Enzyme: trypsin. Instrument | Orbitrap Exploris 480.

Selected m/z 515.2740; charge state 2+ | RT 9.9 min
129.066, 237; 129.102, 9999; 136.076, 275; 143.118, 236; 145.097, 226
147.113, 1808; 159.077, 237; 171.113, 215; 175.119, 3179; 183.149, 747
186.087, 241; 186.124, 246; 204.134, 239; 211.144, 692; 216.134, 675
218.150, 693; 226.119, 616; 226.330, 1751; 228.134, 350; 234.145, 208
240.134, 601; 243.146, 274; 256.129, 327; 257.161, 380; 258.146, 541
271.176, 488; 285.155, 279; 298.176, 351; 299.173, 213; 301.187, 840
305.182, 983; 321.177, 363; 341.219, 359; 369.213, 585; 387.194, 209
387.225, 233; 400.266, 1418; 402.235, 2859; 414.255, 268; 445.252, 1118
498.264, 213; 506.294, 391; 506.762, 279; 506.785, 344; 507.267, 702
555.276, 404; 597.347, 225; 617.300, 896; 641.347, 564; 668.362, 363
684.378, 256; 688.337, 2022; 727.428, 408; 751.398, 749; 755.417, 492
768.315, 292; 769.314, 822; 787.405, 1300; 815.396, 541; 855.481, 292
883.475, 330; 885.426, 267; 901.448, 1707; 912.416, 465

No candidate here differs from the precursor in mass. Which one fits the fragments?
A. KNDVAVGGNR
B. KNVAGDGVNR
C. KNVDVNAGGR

Option B. Counting the matched b and y ions gives 5 for A, 7 for B and 5 for C.

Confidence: 0.99
Annotation:
- y1, 175.119
- y4, 445.252
- y6, 617.300
- y7, 688.337
- y8, 787.405
- y9, 901.448
- b2, 243.146
- b2-NH3, 226.119
- parent-NH3++, 506.762
- internal-VAG, 228.134
- internal-NVA, 285.155